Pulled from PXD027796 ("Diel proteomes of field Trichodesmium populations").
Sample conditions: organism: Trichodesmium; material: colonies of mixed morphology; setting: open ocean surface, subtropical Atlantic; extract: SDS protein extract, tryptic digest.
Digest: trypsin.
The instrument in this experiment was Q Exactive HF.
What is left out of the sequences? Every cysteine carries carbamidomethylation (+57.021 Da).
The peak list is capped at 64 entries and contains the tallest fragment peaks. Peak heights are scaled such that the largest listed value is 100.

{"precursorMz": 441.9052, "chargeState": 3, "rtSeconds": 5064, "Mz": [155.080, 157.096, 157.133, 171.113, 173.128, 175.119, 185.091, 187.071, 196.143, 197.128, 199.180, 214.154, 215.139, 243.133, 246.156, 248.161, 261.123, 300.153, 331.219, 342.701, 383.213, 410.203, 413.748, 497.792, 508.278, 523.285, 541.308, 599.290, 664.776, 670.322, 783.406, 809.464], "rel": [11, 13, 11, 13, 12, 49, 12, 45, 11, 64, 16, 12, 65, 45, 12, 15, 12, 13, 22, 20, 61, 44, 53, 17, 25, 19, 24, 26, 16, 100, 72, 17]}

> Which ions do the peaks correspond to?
[(171.113, "internal LG"), (175.119, "y1"), (187.071, "internal GE"), (214.154, "a2"), (215.139, "internal EI-CO"), (243.133, "internal EI"), (246.156, "y2"), (300.153, "y5 2+"), (383.213, "y3"), (410.203, "b4-H2O"), (523.285, "b5-H2O"), (541.308, "b5"), (599.290, "y5"), (670.322, "y6"), (783.406, "y7")]

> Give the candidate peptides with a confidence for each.
QLGEILATDHAR (99%)

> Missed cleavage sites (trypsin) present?
No missed cleavages.